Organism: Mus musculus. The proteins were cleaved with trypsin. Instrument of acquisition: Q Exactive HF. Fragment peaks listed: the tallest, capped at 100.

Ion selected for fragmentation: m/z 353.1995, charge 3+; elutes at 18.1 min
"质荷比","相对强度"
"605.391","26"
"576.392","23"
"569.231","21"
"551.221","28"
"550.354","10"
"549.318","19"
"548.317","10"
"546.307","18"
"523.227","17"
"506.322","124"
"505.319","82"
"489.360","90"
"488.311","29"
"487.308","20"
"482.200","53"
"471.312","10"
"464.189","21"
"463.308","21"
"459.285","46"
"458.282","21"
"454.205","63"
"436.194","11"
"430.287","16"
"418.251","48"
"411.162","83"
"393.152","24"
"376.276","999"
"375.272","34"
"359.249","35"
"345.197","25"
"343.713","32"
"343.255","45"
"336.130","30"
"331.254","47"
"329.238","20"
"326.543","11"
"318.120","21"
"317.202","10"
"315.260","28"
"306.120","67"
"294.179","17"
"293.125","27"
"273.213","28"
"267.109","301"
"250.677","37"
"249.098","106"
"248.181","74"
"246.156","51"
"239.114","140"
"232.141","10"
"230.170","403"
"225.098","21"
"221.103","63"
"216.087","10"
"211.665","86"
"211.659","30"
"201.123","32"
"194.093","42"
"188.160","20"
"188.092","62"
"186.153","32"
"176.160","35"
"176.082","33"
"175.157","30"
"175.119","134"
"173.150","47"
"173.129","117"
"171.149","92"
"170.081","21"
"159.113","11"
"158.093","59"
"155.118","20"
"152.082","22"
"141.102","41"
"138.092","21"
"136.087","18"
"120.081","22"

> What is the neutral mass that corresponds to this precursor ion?
The value is 1056.577 Da, the product of (m/z − 1.00728) and 3.

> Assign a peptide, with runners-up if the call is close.
HESGASIK(+229.16) (very high, 98%)

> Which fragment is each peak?
376.28: y1
489.36: y2
576.39: y3
267.11: b2
411.16: b4
482.20: b5
569.23: b6
359.25: y1-NH3
249.10: b2-H2O
336.13: b3-H2O
393.15: b4-H2O
464.19: b5-H2O
551.22: b6-H2O
239.11: a2
454.21: a5
173.13: int(SI-CO)
201.12: int(SI)
230.17: intact tag

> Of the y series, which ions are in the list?
y1, y2 and y3.